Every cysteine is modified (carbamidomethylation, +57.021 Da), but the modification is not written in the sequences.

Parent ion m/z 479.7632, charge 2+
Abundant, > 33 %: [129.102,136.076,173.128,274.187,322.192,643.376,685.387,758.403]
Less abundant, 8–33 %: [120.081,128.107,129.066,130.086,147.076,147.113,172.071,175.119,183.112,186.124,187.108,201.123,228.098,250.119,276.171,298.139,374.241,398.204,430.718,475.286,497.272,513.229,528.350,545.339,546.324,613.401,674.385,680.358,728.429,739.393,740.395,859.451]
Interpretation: VTDPATGAVK
Confidence: confident
Protein: Very long-chain specific acyl-CoA dehydrogenase, mitochondrial (ACADVL, P49748); Organism: Homo sapiens; Neutral mass: 957.512 Da; Residues the ladder does not order: G7-V9
Ion assignments:
129.07  int(GA)
129.10  y1-H2O
130.09  y1-NH3
147.11  y1
173.13  a2
183.11  b2-H2O
201.12  b2
298.14  b3-H2O
322.19  y7(2+)
374.24  y4
398.20  int(PATGA)
475.29  y5
497.27  int(PATGAV)
546.32  y6
643.38  y7
740.40  y8-H2O
758.40  y8
859.45  y9

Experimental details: The sample was prepared from Homo sapiens. Recorded for this sample: clinical group: histologically normal; time: fetal; material: gut; extract: basic reversed-phase peptide fractionation; method: basic reversed-phase fractionation, LTQ Orbitrap Elite; fraction: 11. Fragmented using HCD.